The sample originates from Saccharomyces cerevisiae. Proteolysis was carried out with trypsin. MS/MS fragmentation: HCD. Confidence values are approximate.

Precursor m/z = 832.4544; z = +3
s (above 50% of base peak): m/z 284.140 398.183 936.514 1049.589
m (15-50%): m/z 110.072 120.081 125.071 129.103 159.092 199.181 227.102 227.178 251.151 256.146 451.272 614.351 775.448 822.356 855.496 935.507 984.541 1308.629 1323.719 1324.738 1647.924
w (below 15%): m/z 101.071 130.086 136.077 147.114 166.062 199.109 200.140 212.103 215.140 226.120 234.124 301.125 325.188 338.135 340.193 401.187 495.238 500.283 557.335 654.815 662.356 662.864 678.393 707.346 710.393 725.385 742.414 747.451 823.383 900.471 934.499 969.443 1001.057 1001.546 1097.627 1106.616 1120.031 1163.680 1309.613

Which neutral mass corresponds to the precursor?
2494.341 Da; that is (m/z − 1.00728) times 3.

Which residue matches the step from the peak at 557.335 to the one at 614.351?
Observed difference: 57.016. Matching residue: glycine (G). Residue mass: 57.021.

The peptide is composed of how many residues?
Peptide length = 22 residues.

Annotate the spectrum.
y1 at 147.114, y5 at 557.335, y6 at 614.351, y7 at 742.414, y8 at 855.496, y9 at 984.541, y10 at 1097.627, y12 at 1323.719, y12^2 at 662.356, y15 at 1647.924, y18^2 at 1001.057, y19^2 at 1049.589, y20^2 at 1106.616, b2 at 284.140, b3 at 398.183, b4 at 495.238, y1-18 at 129.103, y1-17 at 130.086, y7-17 at 725.385, y13-17^2 at 710.393, a2 at 256.146, internal PE-28 at 199.109, internal NP at 212.103, internal PQ at 226.120, internal PE at 227.102, internal PNL at 325.188, internal PQKPNL at 678.393, Imm-Q at 101.071, Imm-W at 159.092

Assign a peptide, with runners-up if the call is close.
PWNPPQKPNLPELELQGPEALK
Confidence: almost certain, 99%

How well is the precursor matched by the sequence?
The expected m/z is 832.4479, making the error +7.8 ppm.

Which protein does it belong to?
ATP synthase subunit H, mitochondrial (ATP14, Q12349), residues 62 to 83.